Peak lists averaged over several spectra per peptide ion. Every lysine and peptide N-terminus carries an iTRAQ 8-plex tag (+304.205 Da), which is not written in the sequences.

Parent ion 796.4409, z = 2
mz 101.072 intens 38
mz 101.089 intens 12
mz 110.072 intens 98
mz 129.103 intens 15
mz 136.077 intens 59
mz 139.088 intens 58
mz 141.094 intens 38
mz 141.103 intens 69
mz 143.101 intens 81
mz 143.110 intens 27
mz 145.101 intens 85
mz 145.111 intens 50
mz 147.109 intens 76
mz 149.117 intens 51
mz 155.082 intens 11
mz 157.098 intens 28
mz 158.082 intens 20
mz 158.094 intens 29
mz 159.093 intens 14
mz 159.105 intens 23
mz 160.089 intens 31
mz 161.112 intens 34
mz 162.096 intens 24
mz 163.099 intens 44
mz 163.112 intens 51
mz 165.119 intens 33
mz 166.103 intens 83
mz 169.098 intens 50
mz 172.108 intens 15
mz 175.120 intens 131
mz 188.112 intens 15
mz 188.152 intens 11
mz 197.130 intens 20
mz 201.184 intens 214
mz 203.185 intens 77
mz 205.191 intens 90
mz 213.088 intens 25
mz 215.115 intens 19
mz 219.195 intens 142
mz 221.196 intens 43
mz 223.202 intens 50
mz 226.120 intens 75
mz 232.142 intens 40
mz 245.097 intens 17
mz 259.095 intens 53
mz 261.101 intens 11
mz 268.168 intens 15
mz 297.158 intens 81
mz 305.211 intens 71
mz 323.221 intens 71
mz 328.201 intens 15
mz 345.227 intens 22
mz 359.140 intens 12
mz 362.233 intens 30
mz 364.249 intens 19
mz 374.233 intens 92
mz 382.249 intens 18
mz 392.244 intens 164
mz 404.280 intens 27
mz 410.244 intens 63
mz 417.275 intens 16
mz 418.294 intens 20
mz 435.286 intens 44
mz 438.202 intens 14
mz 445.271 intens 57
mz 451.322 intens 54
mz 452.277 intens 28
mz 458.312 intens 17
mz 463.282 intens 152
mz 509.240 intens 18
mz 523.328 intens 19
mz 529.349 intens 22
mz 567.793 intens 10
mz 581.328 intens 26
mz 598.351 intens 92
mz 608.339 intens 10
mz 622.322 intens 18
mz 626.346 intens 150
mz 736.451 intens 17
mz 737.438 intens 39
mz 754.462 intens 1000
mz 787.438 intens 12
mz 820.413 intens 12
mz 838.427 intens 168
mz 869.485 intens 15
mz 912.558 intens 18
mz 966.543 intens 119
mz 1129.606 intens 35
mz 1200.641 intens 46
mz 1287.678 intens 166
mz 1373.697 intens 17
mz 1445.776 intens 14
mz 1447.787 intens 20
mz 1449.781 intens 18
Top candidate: SAYPDPQALIGR
Confidence: 0.99
Not ruled out: none close
PTMs: only the fixed ones | Monoisotopic mass: 1590.8673 Da | Intensity explained: 53% | Source protein: Methionine--tRNA ligase (metG, P00959) | Residues: 618-629 | Residues the ladder does not order: P6-Q7
Identified fragments: 101.07 [imm Q]; 136.08 [imm Y]; 158.09 [y1-NH3+]; 175.12 [y1+]; 213.09 [internal PD]; 215.12 [y2-NH3+]; 226.12 [internal PQ]; 232.14 [y2+]; 297.16 [internal PQA]; 305.21 [intact tag]; 328.20 [y3-NH3+]; 345.23 [y3+]; 364.25 [a1+]; 392.24 [b1+]; 410.24 [internal PQAL]; 435.29 [a2+]; 438.20 [internal PDPQ]; 445.27 [b2-H2O+]; 458.31 [y4+]; 463.28 [b2+]; 509.24 [internal PDPQA]; 523.33 [internal PQALI]; 529.35 [y5+]; 598.35 [a3+]; 608.34 [b3-H2O+]; 622.32 [internal PDPQAL]; 626.35 [b3+]; 737.44 [y7-NH3+]; 754.46 [y7+]; 787.44 [p-H2O++]; 820.41 [b5-H2O+]; 838.43 [b5+]; 869.49 [y8+]; 966.54 [y9+]; 1129.61 [y10+]; 1200.64 [y11+]

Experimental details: The sample was obtained from Escherichia coli. These are HCD spectra.